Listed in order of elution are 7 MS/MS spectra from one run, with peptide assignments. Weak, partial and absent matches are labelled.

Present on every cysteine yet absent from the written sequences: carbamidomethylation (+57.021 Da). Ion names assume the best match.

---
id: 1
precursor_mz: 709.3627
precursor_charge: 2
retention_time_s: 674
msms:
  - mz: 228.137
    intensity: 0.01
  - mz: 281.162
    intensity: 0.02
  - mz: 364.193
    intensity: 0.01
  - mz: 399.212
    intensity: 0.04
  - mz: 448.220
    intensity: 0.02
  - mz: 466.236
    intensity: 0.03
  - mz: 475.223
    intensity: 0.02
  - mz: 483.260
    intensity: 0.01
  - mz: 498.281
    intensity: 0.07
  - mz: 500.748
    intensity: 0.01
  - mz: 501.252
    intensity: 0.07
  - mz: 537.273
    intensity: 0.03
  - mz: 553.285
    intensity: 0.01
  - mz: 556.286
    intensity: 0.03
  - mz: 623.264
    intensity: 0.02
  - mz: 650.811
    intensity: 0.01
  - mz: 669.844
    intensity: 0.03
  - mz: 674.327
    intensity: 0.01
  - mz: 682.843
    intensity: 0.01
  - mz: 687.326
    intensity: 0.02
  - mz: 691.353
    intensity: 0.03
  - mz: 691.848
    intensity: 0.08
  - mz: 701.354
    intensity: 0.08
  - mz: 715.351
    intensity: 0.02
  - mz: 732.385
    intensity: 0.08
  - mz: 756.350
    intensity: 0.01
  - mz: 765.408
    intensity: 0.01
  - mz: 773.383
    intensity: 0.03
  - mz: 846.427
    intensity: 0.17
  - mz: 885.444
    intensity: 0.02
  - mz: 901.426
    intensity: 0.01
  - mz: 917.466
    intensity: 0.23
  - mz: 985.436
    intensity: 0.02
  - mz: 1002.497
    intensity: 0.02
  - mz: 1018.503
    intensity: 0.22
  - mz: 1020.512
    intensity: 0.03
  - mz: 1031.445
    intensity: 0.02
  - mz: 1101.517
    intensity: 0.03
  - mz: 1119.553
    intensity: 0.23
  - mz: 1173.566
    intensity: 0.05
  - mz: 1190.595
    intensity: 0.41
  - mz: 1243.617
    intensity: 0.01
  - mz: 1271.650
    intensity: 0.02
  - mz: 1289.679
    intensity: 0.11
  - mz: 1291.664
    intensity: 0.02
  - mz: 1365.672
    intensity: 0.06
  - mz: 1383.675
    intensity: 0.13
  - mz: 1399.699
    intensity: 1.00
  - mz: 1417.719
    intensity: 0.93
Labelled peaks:
399.212: y3
498.281: y4
732.385: y6
846.427: y7
917.466: y8
1018.503: y9
1119.553: y10
1190.595: y11
1289.679: y12
228.137: b2
773.383: b8
1243.617: b12
715.351: y6-NH3
500.748: y9-H2O++
501.252: y9-NH3++
1173.566: y11-NH3
1271.650: y12-H2O
281.162: b3-H2O
483.260: b5-H2O
756.350: b8-NH3
1002.497: b10-NH3
1417.719: p
448.220: NSFV internal
Sequence: QVATTANSFVSHR
P(correct): 0.99
Other possibilities: none
Modified residues: none

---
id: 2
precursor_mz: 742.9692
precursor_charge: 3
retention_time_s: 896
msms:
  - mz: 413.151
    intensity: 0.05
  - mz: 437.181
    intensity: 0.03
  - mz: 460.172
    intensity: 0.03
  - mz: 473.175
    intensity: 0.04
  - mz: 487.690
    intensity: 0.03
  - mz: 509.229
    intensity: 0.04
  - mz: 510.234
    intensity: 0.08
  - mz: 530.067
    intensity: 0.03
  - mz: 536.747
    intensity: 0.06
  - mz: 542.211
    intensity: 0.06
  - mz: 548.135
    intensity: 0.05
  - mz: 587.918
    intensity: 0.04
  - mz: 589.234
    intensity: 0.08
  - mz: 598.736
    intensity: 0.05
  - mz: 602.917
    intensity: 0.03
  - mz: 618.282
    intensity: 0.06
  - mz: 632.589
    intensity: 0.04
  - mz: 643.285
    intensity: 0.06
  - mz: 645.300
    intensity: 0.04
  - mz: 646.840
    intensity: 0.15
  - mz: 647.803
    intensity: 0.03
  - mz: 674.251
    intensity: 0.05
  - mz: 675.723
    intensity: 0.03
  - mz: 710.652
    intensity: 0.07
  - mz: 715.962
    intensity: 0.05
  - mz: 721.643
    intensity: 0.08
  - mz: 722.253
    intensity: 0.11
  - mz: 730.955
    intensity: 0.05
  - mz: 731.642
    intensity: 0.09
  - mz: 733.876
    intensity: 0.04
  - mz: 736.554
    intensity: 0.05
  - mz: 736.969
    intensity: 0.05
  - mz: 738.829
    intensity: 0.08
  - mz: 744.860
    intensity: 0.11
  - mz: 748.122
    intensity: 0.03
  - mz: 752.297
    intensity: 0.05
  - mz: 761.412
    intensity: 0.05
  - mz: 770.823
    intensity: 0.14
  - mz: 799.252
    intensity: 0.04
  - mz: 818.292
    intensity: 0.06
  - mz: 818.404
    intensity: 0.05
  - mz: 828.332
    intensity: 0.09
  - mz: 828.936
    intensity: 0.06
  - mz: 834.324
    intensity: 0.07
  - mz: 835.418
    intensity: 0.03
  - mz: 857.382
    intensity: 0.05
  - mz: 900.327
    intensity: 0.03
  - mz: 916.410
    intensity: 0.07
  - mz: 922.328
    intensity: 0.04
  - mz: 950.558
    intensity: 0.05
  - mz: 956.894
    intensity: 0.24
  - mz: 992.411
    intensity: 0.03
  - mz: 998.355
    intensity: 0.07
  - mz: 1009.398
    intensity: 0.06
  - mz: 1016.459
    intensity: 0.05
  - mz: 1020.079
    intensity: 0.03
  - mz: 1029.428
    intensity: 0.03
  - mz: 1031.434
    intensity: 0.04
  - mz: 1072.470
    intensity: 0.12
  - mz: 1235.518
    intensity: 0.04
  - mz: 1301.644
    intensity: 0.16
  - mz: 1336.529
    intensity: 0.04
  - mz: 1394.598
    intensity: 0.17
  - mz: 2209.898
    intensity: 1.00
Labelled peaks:
643.285: y5
857.382: y7
1072.470: y10
536.747: y10++
1235.518: y11
618.282: y11++
770.823: y14++
956.894: y17++
834.324: b6
510.234: y4-H2O
738.829: y14-CH4SO++
413.151: b3-NH3
721.643: p-CH4SO+++
736.969: p-H2O+++
Sequence: QWDEQM[+15.9949]TGYGGTDVDDHTR
P(correct): 0.90
Other possibilities: none
Modified residues: oxidation on M6

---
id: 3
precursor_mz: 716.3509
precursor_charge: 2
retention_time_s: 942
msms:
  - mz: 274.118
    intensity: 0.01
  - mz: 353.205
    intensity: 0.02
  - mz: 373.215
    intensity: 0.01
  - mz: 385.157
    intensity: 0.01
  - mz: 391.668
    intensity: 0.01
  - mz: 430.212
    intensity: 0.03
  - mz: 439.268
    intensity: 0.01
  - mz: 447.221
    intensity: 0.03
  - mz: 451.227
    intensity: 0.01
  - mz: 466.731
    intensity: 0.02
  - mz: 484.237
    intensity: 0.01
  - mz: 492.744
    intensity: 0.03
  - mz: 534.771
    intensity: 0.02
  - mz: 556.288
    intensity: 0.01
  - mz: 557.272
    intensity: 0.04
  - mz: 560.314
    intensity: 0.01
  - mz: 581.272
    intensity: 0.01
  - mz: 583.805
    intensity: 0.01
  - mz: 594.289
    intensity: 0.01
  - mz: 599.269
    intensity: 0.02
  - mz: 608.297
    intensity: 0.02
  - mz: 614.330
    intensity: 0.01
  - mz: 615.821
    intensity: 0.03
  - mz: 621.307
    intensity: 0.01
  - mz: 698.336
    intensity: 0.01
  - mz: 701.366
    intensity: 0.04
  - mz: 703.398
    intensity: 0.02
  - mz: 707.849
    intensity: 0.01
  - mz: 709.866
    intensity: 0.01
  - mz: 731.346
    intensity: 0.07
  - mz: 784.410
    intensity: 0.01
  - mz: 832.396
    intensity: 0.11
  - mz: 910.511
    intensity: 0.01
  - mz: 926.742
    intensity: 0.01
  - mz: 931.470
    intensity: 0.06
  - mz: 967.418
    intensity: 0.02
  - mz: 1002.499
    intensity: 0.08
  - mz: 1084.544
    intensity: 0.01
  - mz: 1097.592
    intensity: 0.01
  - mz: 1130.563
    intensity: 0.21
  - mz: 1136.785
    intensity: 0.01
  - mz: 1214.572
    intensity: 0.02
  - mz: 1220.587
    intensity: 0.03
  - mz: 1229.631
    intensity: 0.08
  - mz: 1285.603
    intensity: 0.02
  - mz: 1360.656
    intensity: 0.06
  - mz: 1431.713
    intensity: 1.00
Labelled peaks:
447.221: y4
594.289: y5
731.346: y6
832.396: y7
931.470: y8
1002.499: y9
1130.563: y10
1229.631: y11
1360.656: y12
430.212: b4
701.366: b7
1214.572: b11
1285.603: b12
492.744: y9-H2O++
557.272: y10-NH3++
599.269: b11-NH3++
707.849: p-NH3++
1431.713: p
Sequence: AMVQAVTHFNDAK
P(correct): 0.90
Other possibilities: none
Modified residues: none

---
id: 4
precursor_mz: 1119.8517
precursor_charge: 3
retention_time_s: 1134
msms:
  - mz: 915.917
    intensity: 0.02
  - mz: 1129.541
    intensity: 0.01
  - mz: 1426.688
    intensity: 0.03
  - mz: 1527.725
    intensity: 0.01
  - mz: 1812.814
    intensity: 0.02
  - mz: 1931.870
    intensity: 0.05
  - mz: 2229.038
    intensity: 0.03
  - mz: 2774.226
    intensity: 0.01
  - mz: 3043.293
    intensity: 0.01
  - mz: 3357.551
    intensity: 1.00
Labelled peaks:
1129.541: y11
1426.688: y14
1527.725: y15
915.917: b16++
1931.870: b17
1812.814: b16-H2O
3357.551: p
Sequence: VEEPKAEETEETEETVTPAEPEAETSAEPAK
P(correct): 0.60
Other possibilities: none

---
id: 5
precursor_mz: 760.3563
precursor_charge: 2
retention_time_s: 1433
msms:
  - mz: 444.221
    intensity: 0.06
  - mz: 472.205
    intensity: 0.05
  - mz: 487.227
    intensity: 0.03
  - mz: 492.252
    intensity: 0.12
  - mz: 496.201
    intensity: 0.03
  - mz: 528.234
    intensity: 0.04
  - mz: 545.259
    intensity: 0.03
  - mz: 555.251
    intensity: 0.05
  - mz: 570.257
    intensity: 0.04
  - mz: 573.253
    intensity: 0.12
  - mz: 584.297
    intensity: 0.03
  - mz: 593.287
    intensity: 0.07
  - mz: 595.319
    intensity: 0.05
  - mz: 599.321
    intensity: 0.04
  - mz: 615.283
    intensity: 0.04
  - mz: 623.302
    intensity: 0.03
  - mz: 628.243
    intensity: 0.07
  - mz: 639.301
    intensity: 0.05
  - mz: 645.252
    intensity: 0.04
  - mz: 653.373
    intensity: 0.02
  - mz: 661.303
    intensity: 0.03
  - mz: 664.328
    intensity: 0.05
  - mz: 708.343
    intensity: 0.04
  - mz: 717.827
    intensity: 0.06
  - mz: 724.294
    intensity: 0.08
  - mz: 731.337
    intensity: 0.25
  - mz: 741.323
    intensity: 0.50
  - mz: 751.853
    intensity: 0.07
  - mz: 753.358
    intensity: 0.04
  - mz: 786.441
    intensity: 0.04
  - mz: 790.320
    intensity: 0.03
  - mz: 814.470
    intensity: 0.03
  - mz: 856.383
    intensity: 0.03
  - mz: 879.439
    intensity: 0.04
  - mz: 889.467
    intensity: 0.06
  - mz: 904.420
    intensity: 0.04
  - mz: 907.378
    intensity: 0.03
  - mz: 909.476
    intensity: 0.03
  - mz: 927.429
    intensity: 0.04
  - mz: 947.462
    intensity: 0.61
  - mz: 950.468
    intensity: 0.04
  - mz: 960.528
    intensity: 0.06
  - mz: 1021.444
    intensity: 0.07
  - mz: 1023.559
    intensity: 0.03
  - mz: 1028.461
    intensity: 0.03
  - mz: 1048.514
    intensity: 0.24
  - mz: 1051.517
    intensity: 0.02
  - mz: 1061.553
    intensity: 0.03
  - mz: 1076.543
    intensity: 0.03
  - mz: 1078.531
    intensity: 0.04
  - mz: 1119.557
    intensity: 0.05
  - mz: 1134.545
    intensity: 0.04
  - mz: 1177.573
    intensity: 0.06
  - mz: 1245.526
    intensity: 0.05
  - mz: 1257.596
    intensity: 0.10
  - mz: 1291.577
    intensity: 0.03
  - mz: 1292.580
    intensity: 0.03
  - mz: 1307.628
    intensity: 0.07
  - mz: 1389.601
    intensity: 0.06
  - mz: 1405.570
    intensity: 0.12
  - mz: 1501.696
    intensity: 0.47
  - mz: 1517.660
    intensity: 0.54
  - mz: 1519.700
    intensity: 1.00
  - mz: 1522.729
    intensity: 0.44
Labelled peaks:
593.287: y5
664.328: y6
947.462: y8
1048.514: y9
1292.580: y11
472.205: b5
573.253: b6
856.383: b8
927.429: b9
1028.461: b10
555.251: b6-H2O
741.323: b7-H2O
545.259: a6
751.853: p-NH3++
1519.700: p
Sequence: GGLDETWPATDTTR
P(correct): 0.90
Other possibilities: none
Modified residues: none

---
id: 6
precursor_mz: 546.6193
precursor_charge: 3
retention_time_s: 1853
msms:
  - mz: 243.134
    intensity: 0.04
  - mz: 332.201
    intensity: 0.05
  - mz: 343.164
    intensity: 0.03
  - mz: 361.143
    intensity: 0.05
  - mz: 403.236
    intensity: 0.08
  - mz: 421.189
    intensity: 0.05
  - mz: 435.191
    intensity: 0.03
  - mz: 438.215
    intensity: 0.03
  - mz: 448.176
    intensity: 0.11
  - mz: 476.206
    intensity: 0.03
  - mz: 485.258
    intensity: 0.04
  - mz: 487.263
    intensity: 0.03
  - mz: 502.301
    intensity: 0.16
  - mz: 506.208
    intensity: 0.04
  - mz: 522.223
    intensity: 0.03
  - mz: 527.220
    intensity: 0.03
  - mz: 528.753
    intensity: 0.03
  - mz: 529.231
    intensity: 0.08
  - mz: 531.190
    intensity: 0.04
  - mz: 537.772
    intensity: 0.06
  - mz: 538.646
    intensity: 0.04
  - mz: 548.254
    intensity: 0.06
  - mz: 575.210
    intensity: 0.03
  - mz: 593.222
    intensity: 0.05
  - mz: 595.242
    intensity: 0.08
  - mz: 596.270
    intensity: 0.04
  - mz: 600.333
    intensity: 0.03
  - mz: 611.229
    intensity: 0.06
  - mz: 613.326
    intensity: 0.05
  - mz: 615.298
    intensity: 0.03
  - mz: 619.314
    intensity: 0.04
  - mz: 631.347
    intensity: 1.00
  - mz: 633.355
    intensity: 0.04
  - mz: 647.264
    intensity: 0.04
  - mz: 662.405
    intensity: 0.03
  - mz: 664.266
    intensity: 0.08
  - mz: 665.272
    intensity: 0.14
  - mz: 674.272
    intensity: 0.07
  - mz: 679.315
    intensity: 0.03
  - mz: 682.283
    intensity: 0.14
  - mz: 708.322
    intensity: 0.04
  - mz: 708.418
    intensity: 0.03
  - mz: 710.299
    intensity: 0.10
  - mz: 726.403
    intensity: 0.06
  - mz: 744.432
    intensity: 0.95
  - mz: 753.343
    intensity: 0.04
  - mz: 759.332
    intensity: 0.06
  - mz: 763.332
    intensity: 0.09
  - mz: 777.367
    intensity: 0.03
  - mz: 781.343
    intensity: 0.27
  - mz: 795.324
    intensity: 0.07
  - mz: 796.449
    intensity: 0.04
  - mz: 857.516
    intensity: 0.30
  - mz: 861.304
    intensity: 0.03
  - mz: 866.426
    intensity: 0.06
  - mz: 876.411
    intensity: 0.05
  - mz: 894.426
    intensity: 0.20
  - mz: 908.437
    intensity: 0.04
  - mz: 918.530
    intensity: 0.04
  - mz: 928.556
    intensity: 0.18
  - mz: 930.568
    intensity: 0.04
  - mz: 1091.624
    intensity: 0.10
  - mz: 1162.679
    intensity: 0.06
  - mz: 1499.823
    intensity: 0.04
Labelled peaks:
332.201: y3
403.236: y4
502.301: y5
631.347: y6
744.432: y7
857.516: y8
928.556: y9
1091.624: y10
1162.679: y11
476.206: b5
710.299: b7
781.343: b8
894.426: b9
613.326: y6-H2O
343.164: b4-H2O
529.231: b6-H2O
763.332: b8-H2O
876.411: b9-H2O
753.343: a8
243.134: IE internal
Sequence: VSSSDAYALIEVAGQK
P(correct): 0.99
Other possibilities: none
Modified residues: none

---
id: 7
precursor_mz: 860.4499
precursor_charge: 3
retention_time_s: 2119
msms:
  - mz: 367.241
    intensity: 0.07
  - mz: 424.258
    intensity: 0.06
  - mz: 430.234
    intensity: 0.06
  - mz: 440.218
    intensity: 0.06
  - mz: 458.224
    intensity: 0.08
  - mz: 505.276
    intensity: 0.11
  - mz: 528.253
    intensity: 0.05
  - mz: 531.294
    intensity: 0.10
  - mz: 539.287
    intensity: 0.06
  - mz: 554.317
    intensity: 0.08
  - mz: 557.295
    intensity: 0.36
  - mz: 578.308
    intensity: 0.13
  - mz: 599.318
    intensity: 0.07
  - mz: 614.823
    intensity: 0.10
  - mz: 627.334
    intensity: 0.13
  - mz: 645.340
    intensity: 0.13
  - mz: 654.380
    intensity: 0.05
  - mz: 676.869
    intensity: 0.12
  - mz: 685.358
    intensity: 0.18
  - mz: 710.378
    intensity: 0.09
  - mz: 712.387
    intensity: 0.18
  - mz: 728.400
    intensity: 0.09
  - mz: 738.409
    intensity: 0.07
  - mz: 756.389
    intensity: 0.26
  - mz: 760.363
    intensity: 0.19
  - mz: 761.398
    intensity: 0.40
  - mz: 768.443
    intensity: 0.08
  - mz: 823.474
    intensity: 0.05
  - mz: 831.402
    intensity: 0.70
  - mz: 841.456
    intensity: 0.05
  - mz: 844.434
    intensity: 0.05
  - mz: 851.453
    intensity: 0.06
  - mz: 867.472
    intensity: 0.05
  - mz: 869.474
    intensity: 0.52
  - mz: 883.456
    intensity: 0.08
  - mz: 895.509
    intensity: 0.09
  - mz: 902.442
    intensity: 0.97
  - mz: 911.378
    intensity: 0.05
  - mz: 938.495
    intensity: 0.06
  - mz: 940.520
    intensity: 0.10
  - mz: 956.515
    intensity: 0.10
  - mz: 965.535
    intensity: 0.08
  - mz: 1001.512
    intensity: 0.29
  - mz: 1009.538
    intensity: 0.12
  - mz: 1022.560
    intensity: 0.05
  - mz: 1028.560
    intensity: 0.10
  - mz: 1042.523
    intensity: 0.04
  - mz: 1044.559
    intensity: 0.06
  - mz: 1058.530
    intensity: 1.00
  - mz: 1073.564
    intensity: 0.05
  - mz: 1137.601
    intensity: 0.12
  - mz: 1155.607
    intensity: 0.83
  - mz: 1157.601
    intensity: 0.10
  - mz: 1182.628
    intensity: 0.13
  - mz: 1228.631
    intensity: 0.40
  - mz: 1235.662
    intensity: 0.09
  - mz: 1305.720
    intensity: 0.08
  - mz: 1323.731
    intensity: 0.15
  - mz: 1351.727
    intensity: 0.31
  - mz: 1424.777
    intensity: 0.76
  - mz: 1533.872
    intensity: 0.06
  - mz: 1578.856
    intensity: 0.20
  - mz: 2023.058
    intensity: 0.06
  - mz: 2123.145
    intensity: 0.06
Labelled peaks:
531.294: y4
645.340: y5
760.363: y6
831.402: y7
902.442: y8
1001.512: y9
1058.530: y10
1157.601: y11
1228.631: y12
614.823: y12++
1424.777: y14
2023.058: y20
458.224: b5
557.295: b6
685.358: b7
756.389: b8
869.474: b9
956.515: b10
1155.607: b12
1351.727: b14
1578.856: b17
627.334: y5-H2O
440.218: b5-H2O
539.287: b6-H2O
851.453: b9-H2O
938.495: b10-H2O
1009.538: b11-H2O
1137.601: b12-H2O
430.234: a5
728.400: a8
1323.731: a14
424.258: PVAVG internal
Sequence: TDAGLVQAISAQPVAVGVAADNPTWK
P(correct): 0.90
Other possibilities: none
Modified residues: none

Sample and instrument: This one is from Phytophthora nicotianae. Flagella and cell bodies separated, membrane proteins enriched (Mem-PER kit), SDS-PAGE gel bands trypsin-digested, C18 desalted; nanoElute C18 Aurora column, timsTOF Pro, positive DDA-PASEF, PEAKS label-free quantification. Conditions of this sample: material: zoospore flagella membrane fraction; time: zoospore stage; medium: V8 liquid medium, then 2% water agar for 7 days, zoospores released in water; extract: membrane-enriched (Mem-PER), SDS-PAGE gel band in-gel tryptic digest. Proteins were digested with trypsin. For these measurements the instrument was timsTOF Pro.